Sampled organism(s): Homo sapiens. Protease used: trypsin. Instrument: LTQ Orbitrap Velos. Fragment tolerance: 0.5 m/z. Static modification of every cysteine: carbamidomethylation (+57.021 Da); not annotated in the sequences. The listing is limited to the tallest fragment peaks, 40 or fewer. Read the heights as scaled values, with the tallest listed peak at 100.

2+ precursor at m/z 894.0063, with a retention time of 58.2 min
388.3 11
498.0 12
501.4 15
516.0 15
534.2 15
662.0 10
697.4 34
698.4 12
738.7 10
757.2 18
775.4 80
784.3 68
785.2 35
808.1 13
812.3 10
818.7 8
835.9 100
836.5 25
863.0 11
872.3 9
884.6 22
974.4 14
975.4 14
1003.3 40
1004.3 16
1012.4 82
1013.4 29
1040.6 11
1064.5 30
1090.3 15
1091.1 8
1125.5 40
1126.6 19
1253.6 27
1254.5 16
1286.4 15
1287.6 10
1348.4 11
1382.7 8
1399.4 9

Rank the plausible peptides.
1. SMSVEKIDISPVLLQK, probability 99%

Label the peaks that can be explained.
y3 = 388.3; y4 = 501.4; b5-H2O = 516.0; b5 = 534.2; b6 = 662.0; y6 = 697.4; y6 M+1 = 698.4; b7-H2O = 757.2; b7 = 775.4; y7 = 784.3; y7 M+1 = 785.2; b8-H2O = 872.3; a9 = 975.4; b9 = 1003.3; b9 M+1 = 1004.3; y9 = 1012.4; y9 M+1 = 1013.4; b10 = 1090.3; b10 M+1 = 1091.1; y10 = 1125.5; y10 M+1 = 1126.6; y11 = 1253.6; y11 M+1 = 1254.5; b12 = 1286.4; b12 M+1 = 1287.6; y12 = 1382.7; b13 = 1399.4